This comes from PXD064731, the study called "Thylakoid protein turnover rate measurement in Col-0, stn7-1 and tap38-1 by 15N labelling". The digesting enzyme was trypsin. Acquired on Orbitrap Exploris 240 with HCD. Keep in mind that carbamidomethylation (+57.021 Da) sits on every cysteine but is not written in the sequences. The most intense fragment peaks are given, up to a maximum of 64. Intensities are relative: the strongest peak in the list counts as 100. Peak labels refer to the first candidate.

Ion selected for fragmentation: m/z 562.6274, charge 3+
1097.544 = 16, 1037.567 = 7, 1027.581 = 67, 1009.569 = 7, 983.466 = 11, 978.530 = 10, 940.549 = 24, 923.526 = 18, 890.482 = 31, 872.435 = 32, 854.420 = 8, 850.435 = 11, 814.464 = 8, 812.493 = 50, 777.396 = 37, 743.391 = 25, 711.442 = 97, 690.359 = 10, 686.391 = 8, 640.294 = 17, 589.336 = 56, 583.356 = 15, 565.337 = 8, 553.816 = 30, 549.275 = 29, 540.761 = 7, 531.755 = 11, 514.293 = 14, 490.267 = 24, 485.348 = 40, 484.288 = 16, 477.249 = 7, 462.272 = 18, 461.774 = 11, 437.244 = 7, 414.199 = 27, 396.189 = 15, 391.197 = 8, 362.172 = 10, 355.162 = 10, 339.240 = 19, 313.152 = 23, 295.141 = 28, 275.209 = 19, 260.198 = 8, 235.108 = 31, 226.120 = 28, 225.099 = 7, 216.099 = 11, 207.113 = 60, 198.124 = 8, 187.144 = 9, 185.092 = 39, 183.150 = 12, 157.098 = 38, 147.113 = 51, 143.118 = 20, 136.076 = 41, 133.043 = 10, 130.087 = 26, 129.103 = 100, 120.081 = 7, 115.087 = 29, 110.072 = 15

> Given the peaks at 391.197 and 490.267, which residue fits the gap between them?
Taking the difference yields 99.070, in agreement with valine (V), residue mass 99.068.

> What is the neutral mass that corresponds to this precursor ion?
1684.860 Da [(m/z − 1.00728) × 3].

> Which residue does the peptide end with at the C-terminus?
Residue: lysine (K).

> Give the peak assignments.
ion	m/z
imm(H)	110.07
imm(F)	120.08
y1-H2O	129.10
y1-NH3	130.09
imm(C(cam))	133.04
y1	147.11
y2	260.20
PQE internal	355.16
FDV internal	362.17
b3	391.20
a4	462.27
y4	484.29
b4	490.27
y9-NH3++	540.76
y9++	549.28
y5	583.36
b5	589.34
b6	686.39
y6	743.39
y7-H2O	854.42
y7	872.44
y8-NH3	983.47
y9	1097.54

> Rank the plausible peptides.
{"KFDVVPQECVSHIK": 0.99}

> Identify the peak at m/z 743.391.
For m/z 743.391, the assignment is y6: the last 6 residues (CVSHIK), charge 1+.

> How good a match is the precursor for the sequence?
The m/z should be 562.6275 in theory, so the error is -0.2 ppm.

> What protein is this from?
(thale cress) hypothetical protein (AXX17_At1g03340, A0A178WEF3), residues 69 to 82.